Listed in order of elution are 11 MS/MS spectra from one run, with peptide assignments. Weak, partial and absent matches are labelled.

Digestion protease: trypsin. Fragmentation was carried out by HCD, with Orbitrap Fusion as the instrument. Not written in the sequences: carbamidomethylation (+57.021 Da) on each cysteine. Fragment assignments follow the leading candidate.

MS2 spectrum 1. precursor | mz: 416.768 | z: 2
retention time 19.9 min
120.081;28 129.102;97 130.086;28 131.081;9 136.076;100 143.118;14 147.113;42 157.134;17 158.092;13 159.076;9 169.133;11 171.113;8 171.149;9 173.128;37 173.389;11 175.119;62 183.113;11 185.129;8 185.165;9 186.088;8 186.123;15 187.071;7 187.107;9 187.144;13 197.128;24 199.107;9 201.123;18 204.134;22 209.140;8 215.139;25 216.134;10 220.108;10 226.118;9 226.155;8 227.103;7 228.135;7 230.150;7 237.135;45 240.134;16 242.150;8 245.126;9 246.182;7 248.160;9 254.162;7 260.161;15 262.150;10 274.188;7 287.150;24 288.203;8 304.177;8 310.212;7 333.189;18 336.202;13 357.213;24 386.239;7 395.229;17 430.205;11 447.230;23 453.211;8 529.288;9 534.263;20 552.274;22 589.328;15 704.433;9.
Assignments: y(1) = 147.113; y(2) = 248.160; y(3) = 395.229; y(6) = 704.433; b(2) = 226.155; y(1)-H2O = 129.102; y(1)-NH3 = 130.086; y(2)-H2O = 230.150; immonium F = 120.081
First choice: KPVIFTK - 70% or another sequence or form - 30%

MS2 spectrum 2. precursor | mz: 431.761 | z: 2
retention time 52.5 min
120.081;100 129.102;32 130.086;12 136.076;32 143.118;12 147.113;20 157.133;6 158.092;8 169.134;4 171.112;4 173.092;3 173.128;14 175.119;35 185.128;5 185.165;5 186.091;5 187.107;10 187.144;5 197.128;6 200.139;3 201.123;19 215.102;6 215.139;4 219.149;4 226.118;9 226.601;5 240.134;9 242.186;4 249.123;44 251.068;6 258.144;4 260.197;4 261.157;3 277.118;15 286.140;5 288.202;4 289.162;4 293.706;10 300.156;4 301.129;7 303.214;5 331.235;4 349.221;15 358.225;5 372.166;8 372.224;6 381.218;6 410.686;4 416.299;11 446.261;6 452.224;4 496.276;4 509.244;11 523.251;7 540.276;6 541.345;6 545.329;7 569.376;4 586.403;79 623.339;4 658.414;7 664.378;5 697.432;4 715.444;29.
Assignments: y(1) = 175.119; y(2) = 303.214; y(3) = 416.299; y(5) = 586.403; y(5)++ = 293.706; y(6) = 715.444; y(6)++ = 358.225; b(2) = 277.118; y(1)-NH3 = 158.092; y(5)-NH3 = 569.376; y(6)-H2O = 697.432; y(6)-H2O++ = 349.221; a(2) = 249.123; int GL-CO = 143.118; int GL = 171.112; int LK = 242.186; int EGL = 300.156; immonium F = 120.081
First choice: FEGLLKR - 95%
Theoretical neutral mass: 861.5072 Da
Share of listed intensity explained: 53%
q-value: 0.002
Cleavage: one end was not made by the enzyme

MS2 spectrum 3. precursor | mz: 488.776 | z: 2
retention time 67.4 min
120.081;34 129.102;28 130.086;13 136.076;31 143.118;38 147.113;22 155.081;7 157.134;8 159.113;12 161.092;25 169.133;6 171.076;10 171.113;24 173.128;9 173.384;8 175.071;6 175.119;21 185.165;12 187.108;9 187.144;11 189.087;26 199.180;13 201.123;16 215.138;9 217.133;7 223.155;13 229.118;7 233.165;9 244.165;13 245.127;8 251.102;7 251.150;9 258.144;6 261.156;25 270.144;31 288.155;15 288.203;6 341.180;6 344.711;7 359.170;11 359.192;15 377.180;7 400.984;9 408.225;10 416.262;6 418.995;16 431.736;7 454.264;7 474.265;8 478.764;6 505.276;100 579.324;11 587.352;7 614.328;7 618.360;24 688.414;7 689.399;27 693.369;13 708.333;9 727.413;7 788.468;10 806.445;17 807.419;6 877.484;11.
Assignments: y(1) = 147.113; y(2) = 261.156; y(3) = 408.225; y(4) = 505.276; y(5) = 618.360; y(6) = 689.399; y(7) = 788.468; b(2) = 189.087; b(3) = 288.155; b(4) = 359.192; y(1)-H2O = 129.102; y(1)-NH3 = 130.086; b(2)-H2O = 171.076; b(3)-H2O = 270.144; b(4)-H2O = 341.180; b(5)-H2O = 454.264; a(2) = 161.092; int VA-CO = 143.118; int SV-CO = 159.113; int VA = 171.113; int SV = 187.108; int PF-CO = 217.133; int PF = 245.127; int SVA = 258.144; int PFN = 359.170; immonium F = 120.081
First choice: TSVAIPFNK - 99%
Theoretical neutral mass: 975.5389 Da
Share of listed intensity explained: 59%
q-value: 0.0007
Cleavage: one end was not made by the enzyme

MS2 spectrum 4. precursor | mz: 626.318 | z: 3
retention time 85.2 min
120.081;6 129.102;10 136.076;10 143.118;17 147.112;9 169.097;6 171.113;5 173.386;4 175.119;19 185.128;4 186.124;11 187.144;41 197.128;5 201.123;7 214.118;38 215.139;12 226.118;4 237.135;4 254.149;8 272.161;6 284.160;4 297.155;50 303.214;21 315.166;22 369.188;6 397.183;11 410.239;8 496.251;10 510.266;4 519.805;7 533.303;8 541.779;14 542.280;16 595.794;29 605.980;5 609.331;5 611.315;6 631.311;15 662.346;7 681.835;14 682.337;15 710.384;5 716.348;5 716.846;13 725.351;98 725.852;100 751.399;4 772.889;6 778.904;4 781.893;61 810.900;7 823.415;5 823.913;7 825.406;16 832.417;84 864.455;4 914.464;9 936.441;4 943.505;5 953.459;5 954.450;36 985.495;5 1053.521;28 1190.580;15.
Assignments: y(1) = 175.119; y(2) = 303.214; y(4) = 533.303; y(5) = 662.346; y(6) = 825.406; y(7) = 954.450; y(8) = 1053.521; y(9) = 1190.580; y(9)++ = 595.794; y(10)++ = 631.311; y(11)++ = 681.835; y(12)++ = 725.351; y(13)++ = 781.893; y(14)++ = 832.417; b(2) = 214.118; b(3) = 315.166; y(7)-H2O = 936.441; y(12)-H2O++ = 716.348; y(13)-H2O++ = 772.889; y(14)-H2O++ = 823.415; b(3)-H2O = 297.155; b(4)-H2O = 410.239; a(2) = 186.124; int IT-CO = 187.144; int IT-H2O = 197.128; int IS = 201.123; int IT = 215.139; int HV = 237.135; int STAH = 397.183; immonium Y = 136.076; y(11)++ 13C = 682.337; y(12)++ 13C = 725.852; y(14)-H2O++ 13C = 823.913
First choice: [+43.0058]-GITISTAHVEYETEKR - 80% or another sequence or form - 20%

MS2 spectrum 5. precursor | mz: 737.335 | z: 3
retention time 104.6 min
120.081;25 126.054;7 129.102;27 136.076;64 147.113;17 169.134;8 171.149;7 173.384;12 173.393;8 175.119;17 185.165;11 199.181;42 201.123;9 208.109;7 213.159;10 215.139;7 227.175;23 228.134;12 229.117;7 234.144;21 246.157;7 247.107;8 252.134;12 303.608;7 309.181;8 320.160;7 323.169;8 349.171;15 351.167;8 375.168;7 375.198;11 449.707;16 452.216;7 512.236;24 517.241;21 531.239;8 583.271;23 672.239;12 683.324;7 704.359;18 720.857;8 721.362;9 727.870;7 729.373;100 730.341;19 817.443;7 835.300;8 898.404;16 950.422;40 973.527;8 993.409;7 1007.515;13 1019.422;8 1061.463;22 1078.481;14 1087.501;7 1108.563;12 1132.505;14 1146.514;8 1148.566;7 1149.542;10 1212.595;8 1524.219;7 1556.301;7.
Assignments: no assignments
First choice: unassigned

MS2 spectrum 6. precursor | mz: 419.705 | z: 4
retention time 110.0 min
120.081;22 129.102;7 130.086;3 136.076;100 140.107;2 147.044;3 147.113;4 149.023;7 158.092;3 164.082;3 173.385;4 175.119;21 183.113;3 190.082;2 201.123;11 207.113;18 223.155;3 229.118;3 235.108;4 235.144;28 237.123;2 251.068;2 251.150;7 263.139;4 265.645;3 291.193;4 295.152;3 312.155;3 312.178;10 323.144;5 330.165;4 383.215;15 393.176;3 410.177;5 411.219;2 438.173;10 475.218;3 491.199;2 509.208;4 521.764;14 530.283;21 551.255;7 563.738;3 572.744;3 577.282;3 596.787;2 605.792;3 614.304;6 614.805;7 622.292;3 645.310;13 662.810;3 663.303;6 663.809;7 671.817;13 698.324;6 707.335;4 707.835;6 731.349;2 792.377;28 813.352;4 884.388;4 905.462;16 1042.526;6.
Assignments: y(1) = 175.119; y(2) = 312.178; y(3) = 383.215; y(4) = 530.283; y(4)++ = 265.645; y(5) = 645.310; y(6) = 792.377; y(7) = 905.462; y(8) = 1042.526; y(8)++ = 521.764; y(10)++ = 614.304; y(11)++ = 671.817; y(12)++ = 707.335; b(2) = 263.139; y(1)-NH3 = 158.092; y(2)-NH3 = 295.152; y(9)-NH3++ = 577.282; y(10)-NH3++ = 605.792; y(11)-H2O++ = 662.810; y(11)-NH3++ = 663.303; y(12)-H2O++ = 698.324; a(2) = 235.144; int YA-CO = 207.113; int HL-CO = 223.155; int YA = 235.108; int HL = 251.150; int GQH = 323.144; int N[+0.9840]GQH = 438.173; immonium F = 120.081; immonium Y = 136.076; y(10)++ 13C = 614.805; y(11)-NH3++ 13C = 663.809; y(12)++ 13C = 707.835
First choice: VYAN[+0.9840]GQHLFDFAHR - 98%
Theoretical neutral mass: 1674.7903 Da
Share of listed intensity explained: 79%

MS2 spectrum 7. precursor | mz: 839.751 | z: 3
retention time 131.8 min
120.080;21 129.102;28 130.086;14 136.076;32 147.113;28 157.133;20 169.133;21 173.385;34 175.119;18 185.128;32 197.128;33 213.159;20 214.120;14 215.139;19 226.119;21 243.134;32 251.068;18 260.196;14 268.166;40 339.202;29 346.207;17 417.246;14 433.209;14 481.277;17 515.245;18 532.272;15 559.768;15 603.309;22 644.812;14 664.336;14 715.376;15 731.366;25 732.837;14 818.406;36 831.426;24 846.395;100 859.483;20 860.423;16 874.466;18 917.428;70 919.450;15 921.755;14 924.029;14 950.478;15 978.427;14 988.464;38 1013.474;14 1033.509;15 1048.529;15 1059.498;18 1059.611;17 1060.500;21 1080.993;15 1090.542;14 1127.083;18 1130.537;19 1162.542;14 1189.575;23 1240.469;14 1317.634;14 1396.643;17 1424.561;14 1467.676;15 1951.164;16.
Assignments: y(1) = 147.113; y(4) = 346.207; y(5) = 417.246; y(6) = 532.272; y(7) = 603.309; y(9) = 731.366; y(10) = 846.395; y(11) = 917.428; y(12) = 988.464; y(13) = 1059.498; y(14) = 1130.537; b(2) = 185.128; b(12) = 1189.575; y(1)-H2O = 129.102; y(1)-NH3 = 130.086; y(6)-NH3 = 515.245; a(2) = 157.133; int AAA = 214.120; int APV = 268.166; int AAPV = 339.202; int EFGV = 433.209; int PVAAAA = 481.277; immonium F = 120.080; y(13) 13C = 1060.500
First choice: AIEEEFGVTAAAPVAAAADGAADAGAAK isolated at M+2 - 90%
Theoretical neutral mass: 2514.2238 Da
Share of listed intensity explained: 47%
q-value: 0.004

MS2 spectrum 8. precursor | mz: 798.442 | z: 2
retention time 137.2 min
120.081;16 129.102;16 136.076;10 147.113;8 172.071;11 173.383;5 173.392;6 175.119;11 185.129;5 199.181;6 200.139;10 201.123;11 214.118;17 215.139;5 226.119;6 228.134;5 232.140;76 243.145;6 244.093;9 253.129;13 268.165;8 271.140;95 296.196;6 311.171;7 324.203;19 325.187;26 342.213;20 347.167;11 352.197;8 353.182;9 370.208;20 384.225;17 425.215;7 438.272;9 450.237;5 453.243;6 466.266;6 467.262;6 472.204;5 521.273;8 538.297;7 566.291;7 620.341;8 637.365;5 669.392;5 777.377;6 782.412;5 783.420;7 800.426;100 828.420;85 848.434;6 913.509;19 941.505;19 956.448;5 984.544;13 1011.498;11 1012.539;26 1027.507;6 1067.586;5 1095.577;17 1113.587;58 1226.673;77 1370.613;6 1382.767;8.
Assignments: y(1) = 175.119; y(2) = 232.140; y(3) = 347.167; y(8) = 828.420; y(9) = 941.505; y(10) = 1012.539; y(11) = 1113.587; y(12) = 1226.673; y(14) = 1382.767; b(2) = 214.118; b(3) = 271.140; b(4) = 370.208; y(11)-H2O = 1095.577; b(3)-H2O = 253.129; b(4)-H2O = 352.197; b(4)-NH3 = 353.182; b(5)-NH3 = 466.266; b(7)-H2O = 637.365; a(3) = 243.145; a(4) = 342.213; int NG = 172.071; int AL = 185.129; int LT = 215.139; int ADG = 244.093; int NGVL = 384.225
First choice: VNGVLTALPVS[+27.9949]VADGR - 80% or VNGVLT[+27.9949]ALPVSVADGR - 5% or another sequence or form - 15%
The fragments leave the site open.

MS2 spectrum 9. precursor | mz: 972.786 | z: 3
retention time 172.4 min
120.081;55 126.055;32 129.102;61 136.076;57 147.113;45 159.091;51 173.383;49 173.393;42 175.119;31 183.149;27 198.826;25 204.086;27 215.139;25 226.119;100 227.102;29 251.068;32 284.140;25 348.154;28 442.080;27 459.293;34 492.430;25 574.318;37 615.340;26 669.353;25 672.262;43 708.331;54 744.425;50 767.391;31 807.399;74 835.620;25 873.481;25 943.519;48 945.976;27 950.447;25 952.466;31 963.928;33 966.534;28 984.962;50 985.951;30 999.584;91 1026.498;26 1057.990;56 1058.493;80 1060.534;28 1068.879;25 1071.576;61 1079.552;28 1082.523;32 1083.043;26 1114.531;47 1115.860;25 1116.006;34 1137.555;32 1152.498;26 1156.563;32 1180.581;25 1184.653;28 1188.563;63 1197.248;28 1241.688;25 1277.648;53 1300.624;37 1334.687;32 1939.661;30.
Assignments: y(1) = 147.113; y(5) = 459.293; y(6) = 574.318; y(8) = 744.425; y(10) = 943.519; y(12) = 1071.576; y(13) = 1184.653; y(14) = 1241.688; y(21)++ = 1057.990; y(22)++ = 1114.531; y(25)++ = 1300.624; y(1)-H2O = 129.102; b(6)-NH3 = 672.262; immonium F = 120.081; y(21)++ 13C = 1058.493
First choice: SDNPQFIFAQNDEM[+15.9949]GLGAAQAVDAAGLK with a sodium ion in place of a proton (+21.982 Da) (unlocalised) - 40% or another sequence or form - 60%

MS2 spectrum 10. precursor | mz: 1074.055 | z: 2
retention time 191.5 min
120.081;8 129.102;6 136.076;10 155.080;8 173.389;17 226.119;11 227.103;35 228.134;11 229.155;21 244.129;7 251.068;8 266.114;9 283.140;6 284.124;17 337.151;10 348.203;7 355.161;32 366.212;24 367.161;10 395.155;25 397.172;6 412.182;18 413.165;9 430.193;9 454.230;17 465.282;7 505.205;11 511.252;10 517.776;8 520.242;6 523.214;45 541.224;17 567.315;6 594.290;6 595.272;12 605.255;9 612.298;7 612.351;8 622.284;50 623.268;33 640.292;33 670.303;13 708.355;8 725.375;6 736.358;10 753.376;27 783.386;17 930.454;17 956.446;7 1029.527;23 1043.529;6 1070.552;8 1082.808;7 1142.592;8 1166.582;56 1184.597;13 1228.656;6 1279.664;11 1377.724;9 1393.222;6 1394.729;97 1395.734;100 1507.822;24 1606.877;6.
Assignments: y(2) = 229.155; y(3) = 366.212; y(4) = 465.282; y(5) = 612.351; y(9) = 1070.552; y(10) = 1184.597; y(12) = 1394.729; y(13) = 1507.822; y(14) = 1606.877; b(3) = 284.124; b(4) = 413.165; b(5) = 541.224; b(6) = 640.292; b(7) = 753.376; y(3)-H2O = 348.203; y(10)-H2O = 1166.582; y(11)-H2O = 1279.664; b(3)-H2O = 266.114; b(4)-H2O = 395.155; b(5)-H2O = 523.214; b(6)-H2O = 622.284; b(6)-NH3 = 623.268; b(7)-NH3 = 736.358; a(6) = 612.298; int GP = 155.080; int PE = 227.103; int QV = 228.134; int PEQ-H2O = 337.151; int PEQ = 355.161; int GPEQ = 412.182; int PEQV = 454.230; int PEQVI = 567.315; int PINSEE = 670.303; immonium F = 120.081; y(12) 13C = 1395.734
First choice: EGPEQVIPINSEELFVHPL - 99%
Theoretical neutral mass: 2146.0946 Da
Share of listed intensity explained: 75%
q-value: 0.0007
Cleavage: one end was not made by the enzyme

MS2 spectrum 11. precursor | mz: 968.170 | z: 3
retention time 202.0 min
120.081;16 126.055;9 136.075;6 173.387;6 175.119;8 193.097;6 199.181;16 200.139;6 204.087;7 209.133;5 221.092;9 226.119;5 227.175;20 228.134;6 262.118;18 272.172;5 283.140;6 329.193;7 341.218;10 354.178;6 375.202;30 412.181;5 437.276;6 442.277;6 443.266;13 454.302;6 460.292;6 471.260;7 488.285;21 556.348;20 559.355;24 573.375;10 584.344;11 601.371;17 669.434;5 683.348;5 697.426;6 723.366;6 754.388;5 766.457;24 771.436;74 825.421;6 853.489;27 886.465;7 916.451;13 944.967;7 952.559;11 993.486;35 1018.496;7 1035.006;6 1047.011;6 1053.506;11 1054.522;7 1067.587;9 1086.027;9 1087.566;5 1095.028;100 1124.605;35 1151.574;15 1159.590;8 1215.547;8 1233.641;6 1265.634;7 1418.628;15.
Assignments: no assignments
First choice: unknown